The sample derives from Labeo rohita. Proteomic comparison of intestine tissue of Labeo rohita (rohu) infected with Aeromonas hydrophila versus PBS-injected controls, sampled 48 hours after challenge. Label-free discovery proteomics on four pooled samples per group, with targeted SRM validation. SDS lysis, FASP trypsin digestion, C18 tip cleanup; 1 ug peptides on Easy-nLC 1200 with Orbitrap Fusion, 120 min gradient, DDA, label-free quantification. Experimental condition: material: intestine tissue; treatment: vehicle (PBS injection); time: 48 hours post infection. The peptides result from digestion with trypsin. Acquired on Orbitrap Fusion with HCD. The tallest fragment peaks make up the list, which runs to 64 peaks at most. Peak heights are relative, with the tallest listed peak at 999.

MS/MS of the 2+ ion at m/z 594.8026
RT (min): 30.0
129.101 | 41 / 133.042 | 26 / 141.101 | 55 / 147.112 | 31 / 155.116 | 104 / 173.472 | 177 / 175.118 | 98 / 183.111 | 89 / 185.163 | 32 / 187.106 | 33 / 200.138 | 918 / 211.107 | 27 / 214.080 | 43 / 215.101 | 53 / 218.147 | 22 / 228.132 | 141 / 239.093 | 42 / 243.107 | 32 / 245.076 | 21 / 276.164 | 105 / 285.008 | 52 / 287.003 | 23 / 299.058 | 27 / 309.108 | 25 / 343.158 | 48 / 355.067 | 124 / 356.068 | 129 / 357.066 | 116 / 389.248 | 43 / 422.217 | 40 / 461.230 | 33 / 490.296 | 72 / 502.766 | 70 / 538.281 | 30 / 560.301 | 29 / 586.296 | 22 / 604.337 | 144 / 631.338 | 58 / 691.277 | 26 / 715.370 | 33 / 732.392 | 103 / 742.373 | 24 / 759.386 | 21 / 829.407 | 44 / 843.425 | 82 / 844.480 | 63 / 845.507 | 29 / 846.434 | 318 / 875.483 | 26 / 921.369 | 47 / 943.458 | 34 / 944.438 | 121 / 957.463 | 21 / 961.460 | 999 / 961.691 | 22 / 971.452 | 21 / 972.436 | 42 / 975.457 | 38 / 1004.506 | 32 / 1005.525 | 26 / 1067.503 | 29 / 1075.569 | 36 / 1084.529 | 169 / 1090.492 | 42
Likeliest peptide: NIDNQNTITR 99%
Modifications: none
Calculated mass: 1187.5895 Da
Observed mass: 1187.591 Da
Residues the ladder does not order: N1-I2
Identified fragments:
y1 175.118
a2 200.138
b2-NH3 211.107
b2 228.132
NQ internal 243.107
y2 276.164
b3 343.158
y3 389.248
y4 490.296
y5 604.337
y6-NH3 715.370
y6 732.392
y7-NH3 829.407
y7 846.434
y8-H2O 943.458
y8-NH3 944.438
y8 961.460
Probably mixed in: VDESQAVQDAK [z=2] - y1 147.112, b2 215.101, y2 218.147, y4 461.230, y5 560.301, y6 631.338, y10 1090.492